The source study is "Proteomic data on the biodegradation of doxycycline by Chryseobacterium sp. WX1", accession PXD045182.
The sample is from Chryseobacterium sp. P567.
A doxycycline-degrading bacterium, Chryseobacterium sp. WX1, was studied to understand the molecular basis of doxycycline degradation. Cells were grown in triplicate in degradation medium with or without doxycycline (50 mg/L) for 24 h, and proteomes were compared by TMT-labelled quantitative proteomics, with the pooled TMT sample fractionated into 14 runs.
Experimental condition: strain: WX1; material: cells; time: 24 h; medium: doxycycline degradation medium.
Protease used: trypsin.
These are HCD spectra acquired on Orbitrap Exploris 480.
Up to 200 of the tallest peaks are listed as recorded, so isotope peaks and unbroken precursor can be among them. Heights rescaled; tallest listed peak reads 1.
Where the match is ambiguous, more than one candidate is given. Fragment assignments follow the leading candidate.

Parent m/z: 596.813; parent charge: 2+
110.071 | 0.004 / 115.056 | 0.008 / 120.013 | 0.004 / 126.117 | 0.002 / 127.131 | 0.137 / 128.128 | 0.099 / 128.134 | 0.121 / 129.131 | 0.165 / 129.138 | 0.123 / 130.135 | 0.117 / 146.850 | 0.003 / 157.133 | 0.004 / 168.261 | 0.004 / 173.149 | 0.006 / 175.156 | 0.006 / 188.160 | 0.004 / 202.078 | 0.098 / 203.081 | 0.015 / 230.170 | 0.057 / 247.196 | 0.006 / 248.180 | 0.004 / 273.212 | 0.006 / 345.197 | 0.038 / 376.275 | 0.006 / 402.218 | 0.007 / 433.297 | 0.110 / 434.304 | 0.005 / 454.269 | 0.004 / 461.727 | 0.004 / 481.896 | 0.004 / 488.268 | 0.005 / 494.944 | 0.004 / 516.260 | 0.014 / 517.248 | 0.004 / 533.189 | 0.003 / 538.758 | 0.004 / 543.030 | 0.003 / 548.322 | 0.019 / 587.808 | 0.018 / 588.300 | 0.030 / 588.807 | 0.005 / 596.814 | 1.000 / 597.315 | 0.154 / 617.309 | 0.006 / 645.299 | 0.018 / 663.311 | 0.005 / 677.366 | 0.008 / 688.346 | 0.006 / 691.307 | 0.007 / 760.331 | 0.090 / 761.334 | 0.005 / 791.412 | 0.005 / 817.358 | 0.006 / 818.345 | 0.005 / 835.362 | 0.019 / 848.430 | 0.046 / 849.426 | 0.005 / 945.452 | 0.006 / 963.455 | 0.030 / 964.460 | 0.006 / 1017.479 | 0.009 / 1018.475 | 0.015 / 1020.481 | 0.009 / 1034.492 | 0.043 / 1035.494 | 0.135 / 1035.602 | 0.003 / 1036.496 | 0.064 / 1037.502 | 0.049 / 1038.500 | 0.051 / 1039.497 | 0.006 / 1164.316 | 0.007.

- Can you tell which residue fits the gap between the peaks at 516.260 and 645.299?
  The interval measures 129.039 and matches glutamate (E), residue mass 129.043.

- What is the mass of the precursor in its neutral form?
  The neutral mass is 1191.611 Da, from (m/z − 1.00728) × 2.

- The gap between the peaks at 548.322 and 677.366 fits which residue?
  The gap amounts to 129.044; the matching residue is glutamate (E) at residue mass 129.043.

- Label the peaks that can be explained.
  reporter ion = 126.117, reporter ion = 127.131, reporter ion = 128.128, reporter ion = 128.134, reporter ion = 129.131, reporter ion = 129.138, reporter ion = 130.135, tag ion = 230.170, b1 = 345.197, y1 = 376.275, b2 = 402.218, y2 = 433.297, y2 iso1 = 434.304, a3 = 488.268, b3 = 516.260, y3 = 548.322, parent-H2O++ = 587.808, parent-NH3++ = 588.300, parent-NH3++ iso1 = 588.807, parent++ = 596.814, parent++ iso1 = 597.315, a4 = 617.309, b4 = 645.299, y4 = 677.366, b5 = 760.331, b5 iso1 = 761.334, y5 = 791.412, b6 = 817.358, y6 = 848.430, y6 iso1 = 849.426

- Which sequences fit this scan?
  1. (+229.16)-DGNEN(+0.98)GK(+229.16), 0.99

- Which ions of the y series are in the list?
  y1, y2, y3, y4, y5 and y6.

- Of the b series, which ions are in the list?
  b1, b2, b3, b4, b5 and b6.

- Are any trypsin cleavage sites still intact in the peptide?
  None were missed.